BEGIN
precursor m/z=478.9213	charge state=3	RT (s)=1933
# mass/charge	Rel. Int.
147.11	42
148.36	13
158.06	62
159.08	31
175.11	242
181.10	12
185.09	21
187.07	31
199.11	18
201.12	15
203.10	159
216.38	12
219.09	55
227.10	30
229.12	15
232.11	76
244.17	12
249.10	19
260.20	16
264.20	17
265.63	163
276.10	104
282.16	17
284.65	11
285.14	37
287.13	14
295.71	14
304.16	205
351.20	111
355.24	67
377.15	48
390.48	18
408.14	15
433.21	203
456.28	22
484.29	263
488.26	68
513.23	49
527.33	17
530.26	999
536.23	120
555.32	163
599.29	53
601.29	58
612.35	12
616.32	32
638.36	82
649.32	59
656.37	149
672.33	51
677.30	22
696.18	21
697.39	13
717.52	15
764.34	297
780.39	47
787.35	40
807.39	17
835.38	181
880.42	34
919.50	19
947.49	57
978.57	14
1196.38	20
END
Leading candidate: RVVEATYQHFGK
Certainty: 99%
Theoretical neutral mass: 1433.7415 Da
From protein: 2,4-dienoyl-CoA reductase [(3E)-enoyl-CoA-producing] (AXX17_At3g12850, A0A178V7H2)
Location: 78-89
Organism: Arabidopsis thaliana
Neutral mass: 1433.742 Da
Order not shown by the fragments: R1-V3, F10-G11
Peak assignments: 147.11 y1, 351.20 y3, 355.24 b3, 484.29 b4, 488.26 y4, 527.33 a5, 555.32 b5, 599.29 y5-NH3, 616.32 y5, 638.36 b6-H2O, 656.37 b6, 880.42 y7, 947.49 b8
Another precursor seems to contribute: KYDEIDAAPEER [z=3] - 304.16 y2, 433.21 y3, 530.26 y4, 536.23 b4, 601.29 y5, 649.32 b5, 672.33 y6, 764.34 b6, 835.38 b7

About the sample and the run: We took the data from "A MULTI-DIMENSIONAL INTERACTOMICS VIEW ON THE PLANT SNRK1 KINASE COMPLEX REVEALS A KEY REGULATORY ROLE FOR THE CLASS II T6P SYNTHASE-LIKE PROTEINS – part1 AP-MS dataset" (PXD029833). In terms of species, the sample is from Arabidopsis thaliana. Digestion enzyme: trypsin.